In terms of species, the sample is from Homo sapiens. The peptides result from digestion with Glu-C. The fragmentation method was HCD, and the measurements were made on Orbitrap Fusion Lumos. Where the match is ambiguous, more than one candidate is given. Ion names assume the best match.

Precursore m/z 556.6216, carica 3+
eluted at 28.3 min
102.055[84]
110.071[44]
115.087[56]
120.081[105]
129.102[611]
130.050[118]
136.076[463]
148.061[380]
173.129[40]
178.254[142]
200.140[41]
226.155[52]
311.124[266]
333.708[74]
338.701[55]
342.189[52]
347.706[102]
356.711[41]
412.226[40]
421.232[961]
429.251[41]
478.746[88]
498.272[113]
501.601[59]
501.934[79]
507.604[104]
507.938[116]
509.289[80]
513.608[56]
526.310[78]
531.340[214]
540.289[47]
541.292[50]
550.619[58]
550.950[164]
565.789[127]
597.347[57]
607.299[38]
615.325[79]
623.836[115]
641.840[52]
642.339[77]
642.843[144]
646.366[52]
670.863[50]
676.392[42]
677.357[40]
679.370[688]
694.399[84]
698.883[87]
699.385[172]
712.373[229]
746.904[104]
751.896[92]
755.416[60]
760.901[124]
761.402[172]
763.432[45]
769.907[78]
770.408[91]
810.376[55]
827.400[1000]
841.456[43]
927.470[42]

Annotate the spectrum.
y(1) +E at 148.061 | y(2) +Y at 311.124 | y(6) at 841.456 | y(6) 2+ at 421.232 | y(7) 2+ +D at 478.746 | y(10) 2+ +AAD at 607.299 | b(3) +NAR at 342.189 | b(5) +LA at 526.310 | b(6) +A at 597.347 | b(7) +D at 712.373 | b(8) +D at 827.400 | b(10) 2+ +FR at 565.789 | b(11) 2+ +V at 615.325 | b(12) 2+ +K at 679.370 | b(13) 2+ +Y at 760.901 | y(1)-H2O at 130.050 | y(5)-NH3 at 677.357 | y(6)-H2O 2+ at 412.226 | b(8)-NH3 at 810.376 | b(12)-NH3 2+ at 670.863 | b(13)-H2O 2+ at 751.896 | p-H2O 3+ at 550.619 | p-NH3 3+ at 550.950 | FRVK internal at 531.340 | imm E at 102.055 | imm F at 120.081 | imm Y at 136.076 | b(13) 2+ isotope at 761.402

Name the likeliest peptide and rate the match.
NARLAADDFRVKYE
Probability correct: 99%

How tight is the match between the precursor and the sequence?
We calculate m/z 556.6215, so the error is +0.2 ppm.

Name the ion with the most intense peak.
m/z 827.400 is assigned as b(8), that is, the first 8 residues (NARLAADD), charge 1+.

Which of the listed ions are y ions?
y1, y2, y6, y7 and y10.